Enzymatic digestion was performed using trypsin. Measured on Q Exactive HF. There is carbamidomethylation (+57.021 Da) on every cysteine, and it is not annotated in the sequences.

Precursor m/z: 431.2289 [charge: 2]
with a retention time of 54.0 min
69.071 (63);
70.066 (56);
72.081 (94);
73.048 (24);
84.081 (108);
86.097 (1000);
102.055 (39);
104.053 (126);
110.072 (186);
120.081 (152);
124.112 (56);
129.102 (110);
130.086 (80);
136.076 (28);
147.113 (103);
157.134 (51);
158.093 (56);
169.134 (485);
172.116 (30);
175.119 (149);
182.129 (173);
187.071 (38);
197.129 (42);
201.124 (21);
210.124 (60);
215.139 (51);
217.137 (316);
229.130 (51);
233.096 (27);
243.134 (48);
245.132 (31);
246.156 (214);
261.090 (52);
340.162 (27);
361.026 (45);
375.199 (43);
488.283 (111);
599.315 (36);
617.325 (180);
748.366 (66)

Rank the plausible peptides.
IMELEAR
ID confidence: confident

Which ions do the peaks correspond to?
y1: 175.119
y2: 246.156
y3: 375.199
y4: 488.283
y5: 617.325
y6: 748.366
b2: 245.132
y1-17: 158.093
y2-17: 229.130
y5-18: 599.315
a2: 217.137
int(EL-28): 215.139
int(ME-28): 233.096
int(EL): 243.134
int(ME): 261.090
L/I immonium: 86.097
E immonium: 102.055
M immonium: 104.053

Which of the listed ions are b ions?
b2.

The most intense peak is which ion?
m/z 86.097, ion L/I immonium, the immonium ion of leucine or isoleucine.

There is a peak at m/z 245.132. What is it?
m/z 245.132 is identified as b2, representing the first 2 residues (IM), charge 1+.

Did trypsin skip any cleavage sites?
None were missed.